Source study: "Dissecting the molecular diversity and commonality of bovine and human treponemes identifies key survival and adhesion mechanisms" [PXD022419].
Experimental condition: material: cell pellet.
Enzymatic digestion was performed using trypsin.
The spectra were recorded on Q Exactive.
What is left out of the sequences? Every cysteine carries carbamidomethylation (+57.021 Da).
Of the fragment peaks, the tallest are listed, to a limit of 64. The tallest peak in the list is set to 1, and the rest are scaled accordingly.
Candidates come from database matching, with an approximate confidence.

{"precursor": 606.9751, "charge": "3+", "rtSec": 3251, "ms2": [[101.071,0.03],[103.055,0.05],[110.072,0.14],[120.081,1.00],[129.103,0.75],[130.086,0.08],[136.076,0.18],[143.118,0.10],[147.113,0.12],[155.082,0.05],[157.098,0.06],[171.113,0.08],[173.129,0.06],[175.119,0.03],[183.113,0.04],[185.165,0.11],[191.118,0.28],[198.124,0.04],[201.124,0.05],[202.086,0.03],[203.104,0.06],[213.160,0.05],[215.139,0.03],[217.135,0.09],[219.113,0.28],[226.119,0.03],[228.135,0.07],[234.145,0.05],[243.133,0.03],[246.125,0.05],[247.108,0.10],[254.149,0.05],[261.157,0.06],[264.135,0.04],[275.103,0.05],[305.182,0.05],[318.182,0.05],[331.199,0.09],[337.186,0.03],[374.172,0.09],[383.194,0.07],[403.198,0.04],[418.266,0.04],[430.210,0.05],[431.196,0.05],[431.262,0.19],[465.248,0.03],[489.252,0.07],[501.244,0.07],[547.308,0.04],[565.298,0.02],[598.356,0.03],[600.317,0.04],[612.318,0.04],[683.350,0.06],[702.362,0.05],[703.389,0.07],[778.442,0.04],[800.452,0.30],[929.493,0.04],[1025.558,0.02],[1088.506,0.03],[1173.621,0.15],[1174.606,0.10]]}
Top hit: QYGVAVIEDAAHSFPSK
Est. probability: 90%
Runners-up: nothing close
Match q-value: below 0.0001
From protein: DegT/DnrJ/EryC1/StrS aminotransferase family protein (spsC, A0A0B7GWZ4)
Protein positions: 149-165
Measured neutral mass: 1817.903 Da
Stretches of unproven order: Q1-I7, E8-A11, S13-F14
What each peak is: 101.071 [a1], 110.072 [immonium H], 120.081 [immonium F], 129.103 [y1-18], 130.086 [y1-17], 136.076 [immonium Y], 147.113 [y1], 157.098 [y3-18(2+)], 228.135 [internal GVA], 234.145 [y2], 264.135 [a2], 275.103 [b2-17], 331.199 [y3], 430.210 [b4-18], 431.196 [b4-17], 501.244 [b5-18], 565.298 [y5], 600.317 [b6-18], 702.362 [y6], 1088.506 [y10]
Another precursor seems to contribute: FAVLSKPFEPGVELSAK (3+), giving 219.113 [b2], 305.182 [y3], 318.182 [b3], 418.266 [y4], 547.308 [y5], 800.452 [y8], 929.493 [y9], 1173.621 [y11]